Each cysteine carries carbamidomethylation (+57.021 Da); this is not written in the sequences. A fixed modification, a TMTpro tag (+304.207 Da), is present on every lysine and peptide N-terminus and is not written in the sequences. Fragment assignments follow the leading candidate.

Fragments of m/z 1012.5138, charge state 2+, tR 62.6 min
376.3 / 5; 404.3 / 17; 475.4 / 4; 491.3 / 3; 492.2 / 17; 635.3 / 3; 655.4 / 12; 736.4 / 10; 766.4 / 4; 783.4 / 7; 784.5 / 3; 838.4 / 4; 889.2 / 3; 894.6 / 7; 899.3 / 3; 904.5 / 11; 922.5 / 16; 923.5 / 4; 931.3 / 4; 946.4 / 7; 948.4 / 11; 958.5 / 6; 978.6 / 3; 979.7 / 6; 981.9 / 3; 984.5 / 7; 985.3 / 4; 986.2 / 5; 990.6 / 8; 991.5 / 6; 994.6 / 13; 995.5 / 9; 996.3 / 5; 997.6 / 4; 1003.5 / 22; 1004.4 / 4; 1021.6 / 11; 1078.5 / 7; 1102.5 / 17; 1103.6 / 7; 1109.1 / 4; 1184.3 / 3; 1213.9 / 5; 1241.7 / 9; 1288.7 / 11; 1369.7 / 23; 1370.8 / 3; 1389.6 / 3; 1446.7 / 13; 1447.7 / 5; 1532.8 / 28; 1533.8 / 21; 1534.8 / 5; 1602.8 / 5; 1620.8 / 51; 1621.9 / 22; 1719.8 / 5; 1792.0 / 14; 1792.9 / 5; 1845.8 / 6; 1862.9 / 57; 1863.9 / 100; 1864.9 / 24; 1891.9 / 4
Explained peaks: 1620.8 is y(14), 1532.8 is b(11), 1369.7 is b(10), 1621.9 is y(14) 13C, 1533.8 is y(13), 492.2 is y(4), 404.3 is b(1), 1102.5 is y(9), 922.5 is b(6), 1446.7 is y(12), 655.4 is y(5), 1288.7 is y(10), 904.5 is b(6)-H2O, 1021.6 is b(7), 736.4 is b(5), 1241.7 is b(9), 783.4 is y(6), 1078.5 is b(8), 894.6 is a(6), 1103.6 is y(9) 13C, 946.4 is y(7), 1447.7 is y(12) 13C, 376.3 is a(1), 1534.8 is y(13) 13C, 1602.8 is y(14)-H2O, 923.5 is b(6) 13C, 475.4 is y(4)-NH3, 766.4 is y(6)-NH3, 635.3 is b(4), 491.3 is b(2), 1389.6 is y(11), 784.5 is y(6) 13C, 1370.8 is b(10) 13C
Candidate: VSSGTWVGYQYPGYR
Certainty: 99%
Modifications: only the fixed ones
Elemental formula: C88[13C]7H135N21[15N]2O26
Precursor mass error: +0.3 ppm
Matched intensity: 51%
Backbone bonds with an ion: 11 of 14
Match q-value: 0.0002
Protein: Beta-crystallin B1 (CRYBB1, P53674)
Location: 188-202
Organism: Homo sapiens
Measured neutral mass: 2023.013 Da

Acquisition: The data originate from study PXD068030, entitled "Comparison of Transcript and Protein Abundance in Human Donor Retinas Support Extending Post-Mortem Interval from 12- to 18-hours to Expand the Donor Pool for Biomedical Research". Sampled organism(s): Homo sapiens. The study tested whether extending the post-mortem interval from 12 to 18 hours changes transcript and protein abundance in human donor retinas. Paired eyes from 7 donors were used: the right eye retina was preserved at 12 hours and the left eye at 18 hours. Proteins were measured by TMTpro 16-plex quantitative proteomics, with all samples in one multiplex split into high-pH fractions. Sample details: material: retina (macular punch inferior to fovea); mixed in multiplex: post-mortem interval 12 h and 18 h, 7 donors; fraction: high pH fraction 29% acetonitrile. The peptides come from proteins digested with trypsin. Fragmentation was carried out by CID, with Orbitrap Eclipse as the instrument. Fragment masses are of low resolution, good to about 0.5 m/z.